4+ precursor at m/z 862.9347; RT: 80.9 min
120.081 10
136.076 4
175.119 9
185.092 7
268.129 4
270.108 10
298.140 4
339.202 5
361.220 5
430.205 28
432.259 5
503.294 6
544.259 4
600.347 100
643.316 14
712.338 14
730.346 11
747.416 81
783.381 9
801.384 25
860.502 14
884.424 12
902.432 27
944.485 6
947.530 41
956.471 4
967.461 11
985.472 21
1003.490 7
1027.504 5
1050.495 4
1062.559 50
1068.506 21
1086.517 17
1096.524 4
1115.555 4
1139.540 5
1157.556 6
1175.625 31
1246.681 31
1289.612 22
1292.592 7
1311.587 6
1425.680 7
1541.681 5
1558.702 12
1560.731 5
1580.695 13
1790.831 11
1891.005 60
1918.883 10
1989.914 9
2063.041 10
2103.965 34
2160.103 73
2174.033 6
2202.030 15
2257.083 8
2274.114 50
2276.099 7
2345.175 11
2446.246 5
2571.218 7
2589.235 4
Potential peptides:
1. RSADGGVSATTTANPGDPLQANVAIDSLFPAASVR plus a sodium ion in place of a proton (+21.982 Da), site not determined, 90%
Source protein: IPTL-CTERM protein sorting domain-containing protein (MELA_00855, A0A564ZIL9); Location: 73-107; Precursor neutral mass: 3447.710 Da
Fragment assignments: 175.119 -> y1, 361.220 -> y3, 432.259 -> y4, 503.294 -> y5, 600.347 -> y6, 747.416 -> y7, 860.502 -> y8, 947.530 -> y9, 1062.559 -> y10, 1246.681 -> y12, 2063.041 -> y20, 2160.103 -> y21, 2345.175 -> y23, 2446.246 -> y24, 430.205 -> b4, 643.316 -> b7, 730.346 -> b8, 801.384 -> b9, 902.432 -> b10, 1003.490 -> b11, 1289.612 -> b14, 1580.695 -> b17, 1790.831 -> b19, 1918.883 -> b20, 1989.914 -> b21, 2103.965 -> b22, 2589.235 -> b27, 712.338 -> b8-H2O, 783.381 -> b9-H2O, 884.424 -> b10-H2O, 985.472 -> b11-H2O, 1086.517 -> b12-H2O, 544.259 -> b12-NH3^2, 1157.556 -> b13-H2O, 1425.680 -> b16-H2O, 2571.218 -> b27-H2O, 339.202 -> internal PLQ, 120.081 -> F immonium

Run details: Species: Candidatus Methylomirabilis lanthanidiphila. The proteins were cleaved with trypsin. The mass spectrometer used for acquisition was Q Exactive.